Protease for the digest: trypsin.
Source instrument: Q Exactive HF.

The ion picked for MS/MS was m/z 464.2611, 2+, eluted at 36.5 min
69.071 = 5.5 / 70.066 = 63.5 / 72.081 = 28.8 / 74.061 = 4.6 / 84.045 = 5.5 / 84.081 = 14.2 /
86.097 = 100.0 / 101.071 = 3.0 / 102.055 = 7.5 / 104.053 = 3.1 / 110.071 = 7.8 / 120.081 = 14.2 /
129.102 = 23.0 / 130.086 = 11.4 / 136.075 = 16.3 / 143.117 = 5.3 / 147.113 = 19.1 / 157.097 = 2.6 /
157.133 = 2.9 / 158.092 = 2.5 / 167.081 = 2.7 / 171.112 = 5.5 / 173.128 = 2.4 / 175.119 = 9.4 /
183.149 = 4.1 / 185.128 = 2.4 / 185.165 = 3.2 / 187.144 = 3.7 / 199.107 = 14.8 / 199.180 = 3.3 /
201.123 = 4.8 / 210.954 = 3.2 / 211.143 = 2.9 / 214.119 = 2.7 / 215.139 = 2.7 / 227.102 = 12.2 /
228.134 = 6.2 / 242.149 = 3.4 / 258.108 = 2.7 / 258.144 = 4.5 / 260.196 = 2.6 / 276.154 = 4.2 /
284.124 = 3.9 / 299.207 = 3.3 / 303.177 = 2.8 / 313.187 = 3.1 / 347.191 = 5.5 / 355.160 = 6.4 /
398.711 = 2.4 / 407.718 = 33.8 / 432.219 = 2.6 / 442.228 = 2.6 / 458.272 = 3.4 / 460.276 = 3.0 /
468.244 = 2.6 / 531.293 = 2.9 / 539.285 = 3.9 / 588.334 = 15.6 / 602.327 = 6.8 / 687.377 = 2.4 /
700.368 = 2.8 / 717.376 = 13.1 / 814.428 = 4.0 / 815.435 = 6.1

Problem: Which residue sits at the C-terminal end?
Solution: Lysine, written K.

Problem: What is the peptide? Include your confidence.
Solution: {"IPEGALAEK": 0.99}

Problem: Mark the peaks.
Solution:
86.097	immonium L/I
70.066	immonium P
407.718	y8++
129.102	y1-H2O
147.113	y1
588.334	y6
199.107	internal-PE-CO
84.081	immonium K-NH3
717.376	y7
227.102	internal-PE
130.086	y1-NH3
102.055	immonium E
355.160	internal-PEGA
84.045	immonium E-H2O
347.191	y3
258.144	y2-H2O
276.154	y2
183.149	a2
814.428	y8
284.124	internal-PEG
539.285	internal-PEGALA
242.149	internal-GAL
313.187	internal-GALA
460.276	y4
157.133	internal-AL-CO
211.143	b2
258.108	internal-EGA
468.244	b5
185.128	internal-AL
398.711	y8-H2O++

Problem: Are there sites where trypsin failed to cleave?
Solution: Zero missed sites.